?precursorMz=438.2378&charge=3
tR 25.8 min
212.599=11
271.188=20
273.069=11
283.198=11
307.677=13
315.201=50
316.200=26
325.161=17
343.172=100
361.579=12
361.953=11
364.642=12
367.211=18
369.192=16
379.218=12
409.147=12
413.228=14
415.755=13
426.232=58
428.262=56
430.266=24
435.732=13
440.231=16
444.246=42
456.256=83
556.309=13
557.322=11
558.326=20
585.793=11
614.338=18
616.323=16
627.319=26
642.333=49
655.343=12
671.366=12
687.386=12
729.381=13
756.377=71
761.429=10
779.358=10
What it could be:
* ARDIWNIEPAK (confidence 0.99)
Modified residues: none | Elemental formula: C59H93N17O17 | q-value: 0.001 | Protein: Alpha-1,4 glucan phosphorylase (LOC101506144, A0A1S2XHJ1) | Location: 974-984 | Protein's organism: Cicer arietinum | Precursor neutral mass: 1311.692 Da | Specificity: one end was not made by the enzyme | Residues the ladder does not order: A1-D3, P9-K11
Annotated peaks:
212.599=11 "?"
271.188=20 "?"
273.069=11 "?"
283.198=11 "?"
307.677=13 "?"
315.201=50 "y3"
316.200=26 "?"
325.161=17 "b3-H2O"
343.172=100 "b3"
361.579=12 "?"
361.953=11 "?"
364.642=12 "?"
367.211=18 "?"
369.192=16 "?"
379.218=12 "?"
409.147=12 "?"
413.228=14 "?"
415.755=13 "?"
426.232=58 "y4-H2O"
428.262=56 "a4"
430.266=24 "?"
435.732=13 "?"
440.231=16 "?"
444.246=42 "y4"
456.256=83 "b4"
556.309=13 "?"
557.322=11 "y5"
558.326=20 "?"
585.793=11 "?"
614.338=18 "a5"
616.323=16 "?"
627.319=26 "?"
642.333=49 "b5"
655.343=12 "?"
671.366=12 "y6"
687.386=12 "?"
729.381=13 "?"
756.377=71 "b6"
761.429=10 "?"
779.358=10 "?"

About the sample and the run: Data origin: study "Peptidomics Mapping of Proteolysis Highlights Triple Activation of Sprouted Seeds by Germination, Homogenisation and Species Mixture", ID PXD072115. The instrument was timsTOF Pro.